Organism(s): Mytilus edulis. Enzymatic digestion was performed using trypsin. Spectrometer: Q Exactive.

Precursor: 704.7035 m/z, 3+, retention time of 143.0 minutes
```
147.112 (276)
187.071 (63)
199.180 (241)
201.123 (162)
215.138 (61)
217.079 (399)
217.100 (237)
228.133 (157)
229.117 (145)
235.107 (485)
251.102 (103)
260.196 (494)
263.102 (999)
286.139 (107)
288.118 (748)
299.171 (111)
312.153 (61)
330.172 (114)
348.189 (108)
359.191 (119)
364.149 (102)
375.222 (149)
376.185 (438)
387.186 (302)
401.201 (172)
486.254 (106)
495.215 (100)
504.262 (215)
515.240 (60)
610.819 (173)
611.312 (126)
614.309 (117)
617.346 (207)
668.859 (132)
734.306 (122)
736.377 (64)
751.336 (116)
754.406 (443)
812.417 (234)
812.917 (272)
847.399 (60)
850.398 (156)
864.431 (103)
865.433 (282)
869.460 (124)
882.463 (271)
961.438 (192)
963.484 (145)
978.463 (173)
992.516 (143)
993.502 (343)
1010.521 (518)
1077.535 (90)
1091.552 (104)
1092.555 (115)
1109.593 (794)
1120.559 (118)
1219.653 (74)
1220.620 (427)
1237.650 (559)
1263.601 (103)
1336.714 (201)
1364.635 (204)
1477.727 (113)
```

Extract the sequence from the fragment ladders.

Precursor record: m/z 704.7035 | charge 3+ | neutral mass 2111.089 Da.

Reading from the C-terminal end, the y series starts at water plus a proton (19.018):
y1 147.112: +128.094 = K
y2 260.196: +113.084 = L/I
y3 375.222: +115.026 = D
y4 504.262: +129.040 = E
y5 617.346: +113.084 = L/I
y6 754.406: +137.060 = H
y7 882.463: +128.057 = Q
y8 1010.521: +128.058 = Q
y9 1109.593: +99.072 = V
y10 1237.650: +128.057 = Q
y11 1336.714: +99.064 = V
Mass difference, last y ion to MH+: 775.38 = a gap (residues unknown)

b ladder, starting at 1.007 for a proton, read from the N-terminus:
b2 263.102: +262.095 = perhaps D + F, or M + M (order unknown)
b3 376.185: +113.083 = L/I

From b 376.185, y 1336.714 and the neutral mass: 400.20 = a gap (residues unknown)

That gives [gap 262.095]L[gap 400.20]VQVQQHLEDLK; these steps do not settle the rest. L = Leu or Ile.

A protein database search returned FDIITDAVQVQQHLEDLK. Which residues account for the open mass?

The gap of 262.095 is FD, calculated 262.095.
The gap of 400.20 is ITDA, calculated 400.196.
Total: 2111.090 Da calculated, 2111.089 Da from the precursor.

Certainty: 99%
Peaks accounted for: y1 = 147.112 | internal-DA = 187.071 | internal-DI-CO = 201.123 | internal-IT = 215.138 | internal-TD = 217.079 | internal-VQ = 228.133 | internal-DI = 229.117 | a2 = 235.107 | y2 = 260.196 | b2 = 263.102 | internal-DAV = 286.139 | internal-TDA = 288.118 | internal-AVQ = 299.171 | a3 = 348.189 | y3 = 375.222 | b3 = 376.185 | internal-TDAV = 387.186 | internal-ITDA = 401.201 | y4-H2O = 486.254 | internal-HLED = 495.215 | y4 = 504.262 | y10-NH3++ = 610.819 | y5 = 617.346 | y11++ = 668.859 | y6 = 754.406 | y14++ = 812.417 | y14++ M+1 = 812.917 | y7-NH3 = 865.433 | y7 = 882.463 | y8-H2O = 992.516 | y8-NH3 = 993.502 | y8 = 1010.521 | y9-NH3 = 1092.555 | y9 = 1109.593 | y10-NH3 = 1220.620 | y10 = 1237.650 | y11 = 1336.714 | b13-H2O = 1477.727